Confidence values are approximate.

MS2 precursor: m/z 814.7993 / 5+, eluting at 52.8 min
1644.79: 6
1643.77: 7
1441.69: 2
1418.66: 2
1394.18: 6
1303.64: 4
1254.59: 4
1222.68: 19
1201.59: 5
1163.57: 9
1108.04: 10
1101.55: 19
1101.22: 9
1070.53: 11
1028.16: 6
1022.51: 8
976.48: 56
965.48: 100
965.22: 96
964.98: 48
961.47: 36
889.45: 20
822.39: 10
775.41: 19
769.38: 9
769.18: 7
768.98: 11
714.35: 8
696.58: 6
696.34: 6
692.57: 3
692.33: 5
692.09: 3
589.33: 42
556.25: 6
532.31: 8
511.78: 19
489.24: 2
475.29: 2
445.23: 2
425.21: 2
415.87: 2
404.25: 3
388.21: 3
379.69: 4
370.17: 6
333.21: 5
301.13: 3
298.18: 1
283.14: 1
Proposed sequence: VNPGTNWGESLKPGPQQNWAHKPQDNNVSNWGGAASVK, 0.90
PTMs: none
Chemical formula: C178H265N55O56
Theoretical neutral mass: 4068.9579 Da
Explained intensity: 34%
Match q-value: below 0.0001
Species: Mus musculus
Peaks accounted for:
283.14,int GPQ
301.13,int WGG
333.21,y(3)
370.17,int NPGT
379.69,y(8)-NH3++
388.21,y(8)++
404.25,y(4)
445.23,y(9)++
475.29,y(5)
532.31,y(6)
589.33,y(7)
775.41,y(8)
822.39,y(16)++
889.45,y(9)
976.48,y(10)
1101.22,y(31)+++
1101.55,y(31)+++ iso1
1303.64,y(13)
1394.18,y(26)++
1418.66,y(14)
1643.77,y(16)

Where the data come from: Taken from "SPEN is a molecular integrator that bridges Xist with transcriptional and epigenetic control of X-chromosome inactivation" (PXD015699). The sample was sourced from Mus musculus. Recorded for this sample: material: nuclear extract; extract: GFP-trap immunoprecipitate. Protein digestion was performed with trypsin. Spectra from Q Exactive HF-X, fragmentation method HCD.